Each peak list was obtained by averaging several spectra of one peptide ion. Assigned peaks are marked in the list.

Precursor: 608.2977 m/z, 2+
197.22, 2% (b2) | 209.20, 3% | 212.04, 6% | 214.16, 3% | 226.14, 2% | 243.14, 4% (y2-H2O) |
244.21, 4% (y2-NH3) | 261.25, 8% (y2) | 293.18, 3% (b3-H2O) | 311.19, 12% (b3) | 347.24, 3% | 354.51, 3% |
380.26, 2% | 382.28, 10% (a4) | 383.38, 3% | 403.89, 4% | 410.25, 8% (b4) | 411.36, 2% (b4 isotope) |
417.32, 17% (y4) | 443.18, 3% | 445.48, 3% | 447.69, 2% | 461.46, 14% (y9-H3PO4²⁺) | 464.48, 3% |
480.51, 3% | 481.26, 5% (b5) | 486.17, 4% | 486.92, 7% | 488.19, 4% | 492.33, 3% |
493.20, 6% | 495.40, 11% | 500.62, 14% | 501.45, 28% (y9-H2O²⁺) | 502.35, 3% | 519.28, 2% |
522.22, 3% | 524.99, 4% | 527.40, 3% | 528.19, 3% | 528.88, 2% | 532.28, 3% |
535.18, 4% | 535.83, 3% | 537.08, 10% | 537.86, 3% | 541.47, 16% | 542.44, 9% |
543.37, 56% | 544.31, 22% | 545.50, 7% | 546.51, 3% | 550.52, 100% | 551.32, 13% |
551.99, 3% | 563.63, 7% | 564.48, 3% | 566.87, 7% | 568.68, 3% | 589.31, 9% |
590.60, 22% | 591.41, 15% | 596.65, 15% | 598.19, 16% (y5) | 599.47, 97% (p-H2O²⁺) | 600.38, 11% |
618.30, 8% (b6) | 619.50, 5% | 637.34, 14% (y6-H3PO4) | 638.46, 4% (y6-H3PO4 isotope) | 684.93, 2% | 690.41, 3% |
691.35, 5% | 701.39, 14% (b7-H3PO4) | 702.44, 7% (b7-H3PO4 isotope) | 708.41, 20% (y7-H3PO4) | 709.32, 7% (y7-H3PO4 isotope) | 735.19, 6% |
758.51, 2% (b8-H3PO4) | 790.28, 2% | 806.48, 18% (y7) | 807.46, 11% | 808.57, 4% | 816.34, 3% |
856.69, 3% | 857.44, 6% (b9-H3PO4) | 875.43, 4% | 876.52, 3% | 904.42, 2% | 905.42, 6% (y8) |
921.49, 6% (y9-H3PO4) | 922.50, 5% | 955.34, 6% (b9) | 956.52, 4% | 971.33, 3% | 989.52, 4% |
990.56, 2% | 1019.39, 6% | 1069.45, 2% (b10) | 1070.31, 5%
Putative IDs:
- VPNVAHT[Phospho]GVNK | very high, 99%
Mods: phosphorylation on T7; Formula: C49H83N16O18P; Monoisotopic mass: 1214.5809 Da; Matched intensity: 39%; Residues whose order the peaks leave open: V1-P2, G8-V9

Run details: Organism: Plasmodium falciparum. Fragmentation was done with CID. The fragment scans are low resolution (about ±0.5 m/z).